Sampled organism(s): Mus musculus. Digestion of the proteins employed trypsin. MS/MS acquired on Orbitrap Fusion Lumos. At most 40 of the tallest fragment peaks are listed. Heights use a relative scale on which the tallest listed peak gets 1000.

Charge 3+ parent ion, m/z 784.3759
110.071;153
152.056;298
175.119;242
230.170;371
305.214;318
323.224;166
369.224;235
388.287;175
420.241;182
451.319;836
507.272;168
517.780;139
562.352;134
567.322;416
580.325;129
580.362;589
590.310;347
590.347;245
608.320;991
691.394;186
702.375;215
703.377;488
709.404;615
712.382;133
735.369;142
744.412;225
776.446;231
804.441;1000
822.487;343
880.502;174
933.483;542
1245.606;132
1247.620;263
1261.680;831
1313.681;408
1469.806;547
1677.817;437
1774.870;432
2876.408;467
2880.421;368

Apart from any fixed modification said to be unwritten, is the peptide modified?
Yes, as follows: a TMTpro tag on the N-terminus, phosphorylation on S8 and a TMTpro tag on K15.

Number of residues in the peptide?
15 residues.

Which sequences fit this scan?
[TMTpro]-DSTPVEES[Phospho]NGELEEK[TMTpro]
Probability: 0.99
Runners-up: none

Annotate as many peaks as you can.
804.441 = b5; 608.320 = b3; 451.319 = y1; 709.404 = y3; 580.362 = y2; 933.483 = b6; 590.310 = b3-H2O; 822.487 = y4; 305.214 = intact tag; 776.446 = a5; 691.394 = y3-H2O; 420.241 = b1; 507.272 = b2; 562.352 = y2-H2O; 580.325 = a3

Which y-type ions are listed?
y1, y2, y3 and y4.